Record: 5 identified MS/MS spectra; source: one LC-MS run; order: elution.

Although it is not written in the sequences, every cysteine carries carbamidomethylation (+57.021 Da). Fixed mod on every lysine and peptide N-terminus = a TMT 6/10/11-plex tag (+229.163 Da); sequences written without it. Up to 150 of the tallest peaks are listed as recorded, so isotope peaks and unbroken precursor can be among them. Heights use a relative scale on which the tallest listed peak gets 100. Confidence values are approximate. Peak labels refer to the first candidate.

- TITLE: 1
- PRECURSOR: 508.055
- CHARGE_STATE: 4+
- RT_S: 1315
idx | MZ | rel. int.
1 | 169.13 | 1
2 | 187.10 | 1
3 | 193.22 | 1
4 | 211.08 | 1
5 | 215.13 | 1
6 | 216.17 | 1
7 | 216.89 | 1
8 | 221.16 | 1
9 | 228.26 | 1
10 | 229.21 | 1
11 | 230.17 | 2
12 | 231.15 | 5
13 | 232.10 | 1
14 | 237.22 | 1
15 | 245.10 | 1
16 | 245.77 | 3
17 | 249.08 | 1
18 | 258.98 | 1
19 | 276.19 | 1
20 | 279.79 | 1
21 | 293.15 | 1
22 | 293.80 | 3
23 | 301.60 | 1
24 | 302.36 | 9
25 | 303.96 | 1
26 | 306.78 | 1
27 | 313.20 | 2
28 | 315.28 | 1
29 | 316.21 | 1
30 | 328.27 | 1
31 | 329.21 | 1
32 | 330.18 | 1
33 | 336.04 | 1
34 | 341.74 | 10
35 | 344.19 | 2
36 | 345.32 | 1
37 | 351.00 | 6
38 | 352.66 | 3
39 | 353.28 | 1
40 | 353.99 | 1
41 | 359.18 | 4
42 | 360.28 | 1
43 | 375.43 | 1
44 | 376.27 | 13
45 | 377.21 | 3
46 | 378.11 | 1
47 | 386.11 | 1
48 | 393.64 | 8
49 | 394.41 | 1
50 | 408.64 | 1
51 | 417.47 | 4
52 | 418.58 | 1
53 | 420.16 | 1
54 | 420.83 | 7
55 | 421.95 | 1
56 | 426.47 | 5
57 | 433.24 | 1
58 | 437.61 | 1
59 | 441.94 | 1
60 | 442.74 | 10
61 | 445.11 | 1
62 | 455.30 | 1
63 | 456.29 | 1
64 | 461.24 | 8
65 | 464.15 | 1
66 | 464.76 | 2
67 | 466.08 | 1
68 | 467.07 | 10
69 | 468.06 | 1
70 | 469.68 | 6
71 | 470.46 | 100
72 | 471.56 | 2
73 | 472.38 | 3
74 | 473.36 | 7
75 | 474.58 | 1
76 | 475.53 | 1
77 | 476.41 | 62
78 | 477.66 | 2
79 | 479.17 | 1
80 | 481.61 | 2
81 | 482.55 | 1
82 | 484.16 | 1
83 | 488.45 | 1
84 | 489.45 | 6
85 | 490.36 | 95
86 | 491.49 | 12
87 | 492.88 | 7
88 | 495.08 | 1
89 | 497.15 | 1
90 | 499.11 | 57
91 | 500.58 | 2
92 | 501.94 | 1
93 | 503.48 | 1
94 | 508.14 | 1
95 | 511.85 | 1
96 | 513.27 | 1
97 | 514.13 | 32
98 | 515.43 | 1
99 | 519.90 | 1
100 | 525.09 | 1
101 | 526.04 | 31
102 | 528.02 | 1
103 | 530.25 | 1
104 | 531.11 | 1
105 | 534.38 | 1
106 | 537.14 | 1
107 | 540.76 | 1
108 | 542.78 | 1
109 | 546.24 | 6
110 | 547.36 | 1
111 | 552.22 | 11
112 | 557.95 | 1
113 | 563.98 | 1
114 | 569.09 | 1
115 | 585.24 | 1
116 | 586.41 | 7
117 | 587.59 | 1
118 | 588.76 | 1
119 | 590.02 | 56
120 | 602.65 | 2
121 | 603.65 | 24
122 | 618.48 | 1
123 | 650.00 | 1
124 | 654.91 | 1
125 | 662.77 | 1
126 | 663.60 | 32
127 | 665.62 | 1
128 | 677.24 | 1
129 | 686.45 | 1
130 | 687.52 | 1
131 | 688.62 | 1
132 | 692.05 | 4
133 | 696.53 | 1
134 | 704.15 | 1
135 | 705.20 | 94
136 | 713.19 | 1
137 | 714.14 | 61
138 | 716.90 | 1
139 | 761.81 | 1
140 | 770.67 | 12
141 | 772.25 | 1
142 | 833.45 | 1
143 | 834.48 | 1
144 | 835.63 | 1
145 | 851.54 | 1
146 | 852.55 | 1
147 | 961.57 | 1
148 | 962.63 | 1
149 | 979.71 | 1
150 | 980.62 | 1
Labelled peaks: 376.27: y1 +K, 490.36: y2 +N, 245.77: y2 2+, 603.65: y3 +L, 302.36: y3 2+, 426.47: y5 2+ +FT, 420.83: b6 2+, 526.04: b8 2+ +PI, 590.02: b9 2+ +Q, 663.60: b10 2+ +F, 714.14: b11 2+ +T, 770.67: b12 2+ +L, 472.38: y2-H2O, 473.36: y2-NH3, 705.20: b11-H2O 2+, 377.21: y1 M+1, 491.49: y2 M+1
Plausible peptides:
1) TRPAANPIQFTLNK (prob. 99%)
Mods: only the fixed ones
Monoisotopic mass: 2028.1886 Da
Intensity explained: 52%
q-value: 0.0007
Precursor neutral mass: 2028.191 Da

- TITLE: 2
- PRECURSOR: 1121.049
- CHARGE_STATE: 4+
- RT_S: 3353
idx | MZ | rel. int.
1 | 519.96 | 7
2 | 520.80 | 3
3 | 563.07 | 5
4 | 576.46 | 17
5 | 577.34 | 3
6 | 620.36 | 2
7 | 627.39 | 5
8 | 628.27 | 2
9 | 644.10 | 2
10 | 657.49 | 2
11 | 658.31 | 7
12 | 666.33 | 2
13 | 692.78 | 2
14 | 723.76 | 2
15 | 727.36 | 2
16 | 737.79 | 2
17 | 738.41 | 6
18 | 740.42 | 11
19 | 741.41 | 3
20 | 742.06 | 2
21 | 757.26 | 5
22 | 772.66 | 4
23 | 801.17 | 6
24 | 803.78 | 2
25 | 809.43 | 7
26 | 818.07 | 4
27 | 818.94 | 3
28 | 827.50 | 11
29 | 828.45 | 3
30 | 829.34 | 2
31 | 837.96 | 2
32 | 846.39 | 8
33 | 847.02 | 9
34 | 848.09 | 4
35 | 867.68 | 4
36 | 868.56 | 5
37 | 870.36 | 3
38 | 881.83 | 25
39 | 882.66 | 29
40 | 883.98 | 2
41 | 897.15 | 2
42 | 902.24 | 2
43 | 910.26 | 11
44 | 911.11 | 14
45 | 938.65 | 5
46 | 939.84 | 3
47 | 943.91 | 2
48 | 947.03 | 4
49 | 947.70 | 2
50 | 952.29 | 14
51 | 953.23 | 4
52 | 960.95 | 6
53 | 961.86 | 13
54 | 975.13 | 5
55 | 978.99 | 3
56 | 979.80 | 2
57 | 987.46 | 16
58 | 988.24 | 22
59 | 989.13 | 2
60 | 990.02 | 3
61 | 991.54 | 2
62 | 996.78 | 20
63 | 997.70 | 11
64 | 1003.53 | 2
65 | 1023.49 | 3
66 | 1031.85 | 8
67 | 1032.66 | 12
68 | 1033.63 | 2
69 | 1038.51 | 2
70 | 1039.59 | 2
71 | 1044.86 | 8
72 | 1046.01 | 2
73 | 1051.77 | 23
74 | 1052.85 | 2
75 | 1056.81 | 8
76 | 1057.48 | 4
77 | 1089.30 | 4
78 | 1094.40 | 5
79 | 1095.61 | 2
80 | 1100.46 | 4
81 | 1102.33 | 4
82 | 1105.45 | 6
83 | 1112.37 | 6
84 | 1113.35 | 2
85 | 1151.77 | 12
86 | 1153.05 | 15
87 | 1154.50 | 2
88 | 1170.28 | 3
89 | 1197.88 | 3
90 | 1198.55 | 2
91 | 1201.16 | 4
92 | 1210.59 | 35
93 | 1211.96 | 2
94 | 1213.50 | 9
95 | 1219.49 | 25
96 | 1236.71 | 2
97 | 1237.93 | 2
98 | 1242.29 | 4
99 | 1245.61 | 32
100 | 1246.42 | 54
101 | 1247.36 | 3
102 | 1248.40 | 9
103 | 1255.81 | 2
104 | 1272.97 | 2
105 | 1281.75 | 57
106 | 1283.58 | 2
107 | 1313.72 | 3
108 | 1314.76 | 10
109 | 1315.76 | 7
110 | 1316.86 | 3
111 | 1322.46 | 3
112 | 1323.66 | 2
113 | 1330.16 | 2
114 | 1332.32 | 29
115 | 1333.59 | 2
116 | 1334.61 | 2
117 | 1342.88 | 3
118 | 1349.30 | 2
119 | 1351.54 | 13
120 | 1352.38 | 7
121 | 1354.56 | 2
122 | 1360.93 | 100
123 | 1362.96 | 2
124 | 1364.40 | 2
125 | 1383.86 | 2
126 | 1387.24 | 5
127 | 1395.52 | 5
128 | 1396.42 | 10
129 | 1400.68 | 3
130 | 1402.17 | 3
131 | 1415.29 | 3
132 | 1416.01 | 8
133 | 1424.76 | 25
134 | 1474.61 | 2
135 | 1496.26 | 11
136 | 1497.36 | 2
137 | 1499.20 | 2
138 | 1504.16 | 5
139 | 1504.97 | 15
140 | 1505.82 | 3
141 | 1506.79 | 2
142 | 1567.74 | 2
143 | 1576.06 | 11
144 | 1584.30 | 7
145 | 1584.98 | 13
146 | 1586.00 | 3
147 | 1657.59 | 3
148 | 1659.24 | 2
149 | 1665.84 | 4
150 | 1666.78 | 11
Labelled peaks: 620.36: y6, 1400.68: y13, 1153.05: y21 2+, 1210.59: y22 2+ +D, 1245.61: y23 2+ +A, 627.39: b3 +IHF, 740.42: b4 +I, 827.50: b5 +S, 1038.51: b7 +PN, 1151.77: b8 +I, 576.46: b8 2+, 1314.76: b9 +Y, 846.39: b12 2+ +CCG, 881.83: b13 2+ +A, 996.78: b16 2+ +GTA, 1584.98: b27 2+, 628.27: b3 M+1, 741.41: b4 M+1, 828.45: b5 M+1, 1315.76: b9 M+1
Plausible peptides:
1) IHFISPNIYCCGAGTAADTDMTTQLISSNLELHSLSTGR (prob. 99%)
Mods: only the fixed ones
Monoisotopic mass: 4480.1664 Da
Intensity explained: 21%
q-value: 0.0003
Precursor neutral mass: 4480.167 Da

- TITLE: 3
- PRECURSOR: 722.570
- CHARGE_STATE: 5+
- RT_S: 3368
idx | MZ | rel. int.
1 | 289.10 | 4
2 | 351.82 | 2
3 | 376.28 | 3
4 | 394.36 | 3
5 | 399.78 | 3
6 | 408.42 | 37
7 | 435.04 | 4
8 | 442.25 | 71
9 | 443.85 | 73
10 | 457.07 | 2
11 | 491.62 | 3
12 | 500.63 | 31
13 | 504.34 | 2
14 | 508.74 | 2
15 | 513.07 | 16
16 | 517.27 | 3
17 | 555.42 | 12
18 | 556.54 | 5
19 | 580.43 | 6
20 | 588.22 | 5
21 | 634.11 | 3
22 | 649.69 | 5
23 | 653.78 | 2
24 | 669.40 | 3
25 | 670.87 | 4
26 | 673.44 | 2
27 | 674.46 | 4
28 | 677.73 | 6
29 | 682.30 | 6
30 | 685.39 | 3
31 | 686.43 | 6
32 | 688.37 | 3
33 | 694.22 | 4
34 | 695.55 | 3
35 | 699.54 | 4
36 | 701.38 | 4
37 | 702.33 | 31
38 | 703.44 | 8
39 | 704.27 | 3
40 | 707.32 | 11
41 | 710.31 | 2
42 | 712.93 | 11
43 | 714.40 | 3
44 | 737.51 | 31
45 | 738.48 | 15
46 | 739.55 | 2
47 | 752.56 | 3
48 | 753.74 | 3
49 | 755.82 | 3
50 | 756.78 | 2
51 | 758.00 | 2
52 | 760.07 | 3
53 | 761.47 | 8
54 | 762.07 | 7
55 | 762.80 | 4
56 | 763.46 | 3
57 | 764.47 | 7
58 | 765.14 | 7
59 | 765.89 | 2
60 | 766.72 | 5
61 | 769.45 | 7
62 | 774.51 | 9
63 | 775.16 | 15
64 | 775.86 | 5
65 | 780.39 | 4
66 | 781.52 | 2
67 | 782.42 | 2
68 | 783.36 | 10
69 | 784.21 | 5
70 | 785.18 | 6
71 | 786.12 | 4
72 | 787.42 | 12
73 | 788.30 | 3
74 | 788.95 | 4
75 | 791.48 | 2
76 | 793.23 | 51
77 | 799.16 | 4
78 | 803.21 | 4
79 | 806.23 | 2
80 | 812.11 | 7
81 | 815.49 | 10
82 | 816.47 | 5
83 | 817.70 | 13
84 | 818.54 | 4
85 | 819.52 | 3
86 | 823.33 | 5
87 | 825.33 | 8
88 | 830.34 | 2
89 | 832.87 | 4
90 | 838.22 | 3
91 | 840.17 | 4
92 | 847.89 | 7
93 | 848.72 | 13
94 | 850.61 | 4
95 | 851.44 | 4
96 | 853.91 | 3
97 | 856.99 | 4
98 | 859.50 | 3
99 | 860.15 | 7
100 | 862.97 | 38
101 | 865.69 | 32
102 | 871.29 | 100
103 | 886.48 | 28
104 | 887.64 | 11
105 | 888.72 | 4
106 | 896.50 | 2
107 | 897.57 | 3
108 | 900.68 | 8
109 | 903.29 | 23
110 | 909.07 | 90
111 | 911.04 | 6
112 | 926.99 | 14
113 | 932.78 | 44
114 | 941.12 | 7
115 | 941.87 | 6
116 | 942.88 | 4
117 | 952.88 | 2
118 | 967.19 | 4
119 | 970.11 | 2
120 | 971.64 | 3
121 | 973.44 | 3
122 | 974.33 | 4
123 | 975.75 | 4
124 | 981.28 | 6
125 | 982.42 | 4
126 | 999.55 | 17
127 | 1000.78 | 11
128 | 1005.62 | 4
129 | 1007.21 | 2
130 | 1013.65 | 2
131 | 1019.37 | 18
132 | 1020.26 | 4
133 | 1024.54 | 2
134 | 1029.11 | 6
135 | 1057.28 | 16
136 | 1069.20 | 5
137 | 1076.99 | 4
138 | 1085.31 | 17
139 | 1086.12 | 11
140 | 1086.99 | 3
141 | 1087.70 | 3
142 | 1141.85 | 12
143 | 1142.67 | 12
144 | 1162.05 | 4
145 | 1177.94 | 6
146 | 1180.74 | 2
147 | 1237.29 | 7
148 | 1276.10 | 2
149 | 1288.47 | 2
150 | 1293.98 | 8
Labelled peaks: 442.25: y4, 555.42: y5 +L, 669.40: y6 +N, 783.36: y7 +N, 1024.54: y9 +LQ, 513.07: y9 2+, 909.07: y16 2+, 712.93: y19 3+ +GFD, 817.70: y21 3+ +QW, 517.27: b3 +ETG, 588.22: b4 +A, 702.33: b5 +N, 815.49: b6 +L, 408.42: b6 2+, 886.48: b7 +A, 443.85: b7 2+, 999.55: b8 +I, 737.51: b11 2+ +CQW, 1019.37: b16 2+, 787.42: a6 or y14 2+, 556.54: y5 M+1, 703.44: b5 M+1, 784.21: y7 M+1, 816.47: b6 M+1, 887.64: b7 M+1
Plausible peptides:
1) ETGANLAICQWGFDDEANHLLLQNNLPAVR (prob. 99%)
Mods: only the fixed ones
Monoisotopic mass: 3607.8045 Da
Intensity explained: 37%
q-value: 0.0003
Precursor neutral mass: 3607.814 Da

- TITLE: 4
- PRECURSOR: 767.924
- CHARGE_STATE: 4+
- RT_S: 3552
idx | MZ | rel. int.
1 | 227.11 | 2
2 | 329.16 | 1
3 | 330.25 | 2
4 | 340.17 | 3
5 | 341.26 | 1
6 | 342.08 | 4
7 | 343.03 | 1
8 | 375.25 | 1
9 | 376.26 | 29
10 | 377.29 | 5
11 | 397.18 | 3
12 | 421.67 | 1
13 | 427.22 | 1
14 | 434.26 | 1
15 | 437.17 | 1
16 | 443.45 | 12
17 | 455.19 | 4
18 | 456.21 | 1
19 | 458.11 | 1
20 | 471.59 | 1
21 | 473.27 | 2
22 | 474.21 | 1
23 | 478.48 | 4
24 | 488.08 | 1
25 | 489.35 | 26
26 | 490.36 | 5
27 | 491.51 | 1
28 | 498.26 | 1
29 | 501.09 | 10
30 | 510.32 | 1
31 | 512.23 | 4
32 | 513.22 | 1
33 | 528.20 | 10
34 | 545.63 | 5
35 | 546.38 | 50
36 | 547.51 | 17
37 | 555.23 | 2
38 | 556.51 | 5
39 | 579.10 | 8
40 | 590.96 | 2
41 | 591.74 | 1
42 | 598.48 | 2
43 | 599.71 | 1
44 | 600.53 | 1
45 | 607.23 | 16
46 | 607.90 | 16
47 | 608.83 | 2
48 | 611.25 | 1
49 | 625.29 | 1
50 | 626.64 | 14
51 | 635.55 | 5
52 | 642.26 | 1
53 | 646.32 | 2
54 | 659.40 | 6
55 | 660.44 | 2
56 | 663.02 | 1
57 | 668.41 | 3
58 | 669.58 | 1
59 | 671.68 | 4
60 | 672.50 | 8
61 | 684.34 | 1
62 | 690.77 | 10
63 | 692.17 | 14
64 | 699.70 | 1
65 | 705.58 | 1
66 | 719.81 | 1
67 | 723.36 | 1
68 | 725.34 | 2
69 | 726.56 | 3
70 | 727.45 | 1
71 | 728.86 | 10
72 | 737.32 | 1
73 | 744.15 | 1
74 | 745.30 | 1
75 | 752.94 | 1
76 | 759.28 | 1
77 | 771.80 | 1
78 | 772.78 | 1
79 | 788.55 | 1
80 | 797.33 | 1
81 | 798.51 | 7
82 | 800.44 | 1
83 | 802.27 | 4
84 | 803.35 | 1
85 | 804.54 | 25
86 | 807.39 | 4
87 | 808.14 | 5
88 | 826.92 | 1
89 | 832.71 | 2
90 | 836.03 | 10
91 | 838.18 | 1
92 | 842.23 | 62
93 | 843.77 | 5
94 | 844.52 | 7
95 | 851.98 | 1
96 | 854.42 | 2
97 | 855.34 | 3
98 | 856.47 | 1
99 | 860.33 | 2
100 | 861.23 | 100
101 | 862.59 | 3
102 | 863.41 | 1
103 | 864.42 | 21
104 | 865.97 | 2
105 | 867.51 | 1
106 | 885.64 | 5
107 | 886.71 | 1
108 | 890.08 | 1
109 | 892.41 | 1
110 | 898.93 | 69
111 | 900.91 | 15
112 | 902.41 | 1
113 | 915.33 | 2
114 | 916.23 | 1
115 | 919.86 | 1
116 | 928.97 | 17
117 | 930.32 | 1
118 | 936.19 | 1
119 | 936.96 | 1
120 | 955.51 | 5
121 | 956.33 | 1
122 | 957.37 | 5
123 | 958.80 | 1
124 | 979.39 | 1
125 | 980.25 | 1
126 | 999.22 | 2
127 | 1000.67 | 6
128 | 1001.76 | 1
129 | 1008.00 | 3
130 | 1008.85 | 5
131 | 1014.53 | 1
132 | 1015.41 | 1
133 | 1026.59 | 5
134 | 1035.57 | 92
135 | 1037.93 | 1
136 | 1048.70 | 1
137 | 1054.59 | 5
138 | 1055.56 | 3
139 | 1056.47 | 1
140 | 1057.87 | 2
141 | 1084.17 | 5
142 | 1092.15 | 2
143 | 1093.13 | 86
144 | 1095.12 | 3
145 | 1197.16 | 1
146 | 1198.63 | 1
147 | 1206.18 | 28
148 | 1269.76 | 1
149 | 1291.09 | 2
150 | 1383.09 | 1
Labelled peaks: 376.26: y1 +K, 489.35: y2 +L, 546.38: y3 +G, 659.40: y4 +L, 330.25: y4 2+, 885.64: y6 +PE, 443.45: y6 2+, 1000.67: y7 +D, 501.09: y7 2+, 607.23: y9 2+ +GR, 900.91: y14 2+, 1008.00: y17 2+ +GSA, 646.32: b4, 955.51: b7 +PVI, 1054.59: b8 +V, 692.17: b12 2+, 807.39: b14 2+ +CA, 864.42: b15 2+ +L, 928.97: b16 2+ +E, 725.34: b5-H2O, 842.23: y22 3+ or b6, 377.29: y1 M+1, 490.36: y2 M+1, 547.51: y3 M+1, 660.44: y4 M+1, 886.71: y6 M+1, 956.33: b7 M+1, 1001.76: y7 M+1, 1055.56: b8 M+1
Plausible peptides:
1) GEETPVIVGSALCALEGRDPELGLK (prob. 99%)
Mods: only the fixed ones
Monoisotopic mass: 3067.6629 Da
Intensity explained: 34%
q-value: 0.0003
Precursor neutral mass: 3067.667 Da

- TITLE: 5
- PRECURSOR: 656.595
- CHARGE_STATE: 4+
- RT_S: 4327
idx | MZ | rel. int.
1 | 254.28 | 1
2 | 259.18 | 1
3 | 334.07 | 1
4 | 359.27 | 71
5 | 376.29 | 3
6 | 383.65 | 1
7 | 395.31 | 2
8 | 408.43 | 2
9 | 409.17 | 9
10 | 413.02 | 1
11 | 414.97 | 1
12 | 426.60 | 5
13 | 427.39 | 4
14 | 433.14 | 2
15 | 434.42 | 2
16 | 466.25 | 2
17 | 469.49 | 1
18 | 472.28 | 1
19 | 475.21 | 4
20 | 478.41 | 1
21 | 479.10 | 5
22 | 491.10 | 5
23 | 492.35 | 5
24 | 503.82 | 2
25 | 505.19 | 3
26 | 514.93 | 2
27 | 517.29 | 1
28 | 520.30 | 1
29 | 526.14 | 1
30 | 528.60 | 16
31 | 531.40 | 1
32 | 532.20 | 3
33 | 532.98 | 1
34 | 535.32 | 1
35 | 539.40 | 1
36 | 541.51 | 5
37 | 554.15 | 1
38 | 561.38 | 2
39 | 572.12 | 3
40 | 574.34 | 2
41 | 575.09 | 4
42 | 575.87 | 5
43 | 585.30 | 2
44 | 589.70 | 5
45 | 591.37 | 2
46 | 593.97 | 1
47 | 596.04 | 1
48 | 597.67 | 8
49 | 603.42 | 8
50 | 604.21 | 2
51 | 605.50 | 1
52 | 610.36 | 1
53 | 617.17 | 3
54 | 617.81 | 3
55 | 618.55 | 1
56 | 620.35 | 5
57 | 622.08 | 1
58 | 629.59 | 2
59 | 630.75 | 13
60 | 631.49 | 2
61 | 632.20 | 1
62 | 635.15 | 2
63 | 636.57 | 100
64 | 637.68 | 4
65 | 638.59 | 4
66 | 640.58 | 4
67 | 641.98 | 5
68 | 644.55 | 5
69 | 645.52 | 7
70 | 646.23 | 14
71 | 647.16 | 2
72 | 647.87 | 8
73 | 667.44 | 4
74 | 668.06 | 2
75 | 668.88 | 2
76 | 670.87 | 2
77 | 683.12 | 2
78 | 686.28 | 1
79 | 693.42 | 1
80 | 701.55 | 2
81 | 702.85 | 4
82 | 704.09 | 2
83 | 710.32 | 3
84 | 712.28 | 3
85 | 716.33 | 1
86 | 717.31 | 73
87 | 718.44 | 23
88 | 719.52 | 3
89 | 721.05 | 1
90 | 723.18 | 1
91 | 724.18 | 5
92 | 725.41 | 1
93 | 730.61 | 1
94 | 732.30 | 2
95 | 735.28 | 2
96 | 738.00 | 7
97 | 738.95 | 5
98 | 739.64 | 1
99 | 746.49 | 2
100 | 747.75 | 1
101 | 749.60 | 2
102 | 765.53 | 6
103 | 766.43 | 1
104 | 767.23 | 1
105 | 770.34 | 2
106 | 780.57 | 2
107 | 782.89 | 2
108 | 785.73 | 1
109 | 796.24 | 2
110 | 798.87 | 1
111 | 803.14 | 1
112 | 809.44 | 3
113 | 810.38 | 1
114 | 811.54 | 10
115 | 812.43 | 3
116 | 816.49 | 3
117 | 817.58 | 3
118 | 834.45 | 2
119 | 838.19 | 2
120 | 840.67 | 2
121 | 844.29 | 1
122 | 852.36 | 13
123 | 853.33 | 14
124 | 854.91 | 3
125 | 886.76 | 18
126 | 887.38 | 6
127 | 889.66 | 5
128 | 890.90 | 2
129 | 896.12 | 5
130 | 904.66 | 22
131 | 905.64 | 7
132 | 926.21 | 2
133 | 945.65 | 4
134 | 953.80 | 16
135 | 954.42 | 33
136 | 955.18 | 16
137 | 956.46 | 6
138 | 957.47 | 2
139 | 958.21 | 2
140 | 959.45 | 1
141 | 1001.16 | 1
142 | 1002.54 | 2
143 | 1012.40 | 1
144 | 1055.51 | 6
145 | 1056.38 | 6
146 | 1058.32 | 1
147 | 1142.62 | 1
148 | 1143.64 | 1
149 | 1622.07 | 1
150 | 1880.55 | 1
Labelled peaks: 376.29: y1 +K, 491.10: y2 +D, 620.35: y3 +E, 717.31: y4 +P, 816.49: y5 +V, 409.17: y5 2+, 667.44: y9 2+, 724.18: y10 2+ +I, 809.44: y12 2+ +GN, 838.19: y13 2+ +G, 886.76: y14 2+ +P, 492.35: b2 +DF, 765.53: b4 +SW, 852.36: b5 +S, 646.23: b10 2+, 738.00: b12 2+ +IA, 811.54: b13 2+ +F, 904.66: b14 2+ +W, 954.42: b15 2+ +V, 834.45: b5-H2O, 359.27: y4 2+ or y1-NH3, 636.57: b10-H2O 2+ or b15 3+, 718.44: y4 M+1, 766.43: b4 M+1
Plausible peptides:
1) DFSWSPGGNIIAFWVPEDK (prob. 99%)
Mods: only the fixed ones
Monoisotopic mass: 2622.3524 Da
Intensity explained: 54%
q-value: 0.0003
Precursor neutral mass: 2622.351 Da

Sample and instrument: The sample derives from Homo sapiens. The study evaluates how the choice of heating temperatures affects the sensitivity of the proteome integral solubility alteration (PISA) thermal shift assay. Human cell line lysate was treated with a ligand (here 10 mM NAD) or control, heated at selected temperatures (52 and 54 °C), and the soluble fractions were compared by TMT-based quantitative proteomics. The sample: material: cell line lysate. Cleavage enzyme: trypsin. MS instrument: Orbitrap Fusion | fragmentation: CID. Fragments were measured at unit resolution, so match them within 0.5 m/z.